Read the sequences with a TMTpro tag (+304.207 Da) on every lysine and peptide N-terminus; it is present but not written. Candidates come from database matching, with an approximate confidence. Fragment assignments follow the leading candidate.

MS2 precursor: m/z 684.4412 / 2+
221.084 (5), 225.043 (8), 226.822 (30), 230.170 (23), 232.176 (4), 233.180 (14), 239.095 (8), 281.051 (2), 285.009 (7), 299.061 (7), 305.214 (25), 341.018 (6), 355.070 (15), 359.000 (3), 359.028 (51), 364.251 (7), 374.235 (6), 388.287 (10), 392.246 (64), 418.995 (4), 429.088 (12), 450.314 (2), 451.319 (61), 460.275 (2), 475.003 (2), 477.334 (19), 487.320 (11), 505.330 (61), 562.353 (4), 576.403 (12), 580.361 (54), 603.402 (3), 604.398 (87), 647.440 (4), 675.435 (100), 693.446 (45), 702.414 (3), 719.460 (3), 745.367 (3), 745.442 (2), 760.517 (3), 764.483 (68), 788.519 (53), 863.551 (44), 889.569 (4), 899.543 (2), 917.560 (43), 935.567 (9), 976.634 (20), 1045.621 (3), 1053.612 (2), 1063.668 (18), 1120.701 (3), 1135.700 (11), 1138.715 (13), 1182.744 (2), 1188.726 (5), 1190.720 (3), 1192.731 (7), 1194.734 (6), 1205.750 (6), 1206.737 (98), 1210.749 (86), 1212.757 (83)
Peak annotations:
- 451.32: y1
- 580.36: y2
- 693.45: y3
- 764.48: y4
- 863.55: y5
- 976.63: y6
- 392.25: b1
- 505.33: b2
- 604.40: b3
- 675.44: b4
- 788.52: b5
- 917.56: b6
- 562.35: y2-18
- 374.24: y4-17^2+
- 487.32: b2-18
- 899.54: b6-18
- 364.25: a1
- 477.33: a2
- 576.40: a3
- 647.44: a4
- 889.57: a6
- 305.21: tag ion
What it could be:
1. SIVALEK | 99%
Modified residues: only the fixed ones
Formula: C50[13C]14H112N10[15N]4O17
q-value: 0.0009
Source protein: Adenylosuccinate lyase (purB, Q6MLQ8)
Location: 107-113
Taxon: Bdellovibrio bacteriovorus
Precursor neutral mass: 1366.868 Da
Stretches of unproven order: none

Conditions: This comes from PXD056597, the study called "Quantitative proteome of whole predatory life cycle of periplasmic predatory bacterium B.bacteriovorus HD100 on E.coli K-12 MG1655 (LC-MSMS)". The sample is from Bdellovibrio bacteriovorus HD100. Experimental condition: strain: HD100 and K-12 MG1655; material: cell pellet; genotype: wild type; medium: Ca/HEPES buffer. The peptides come from proteins digested with trypsin. Instrument = Orbitrap Fusion Lumos.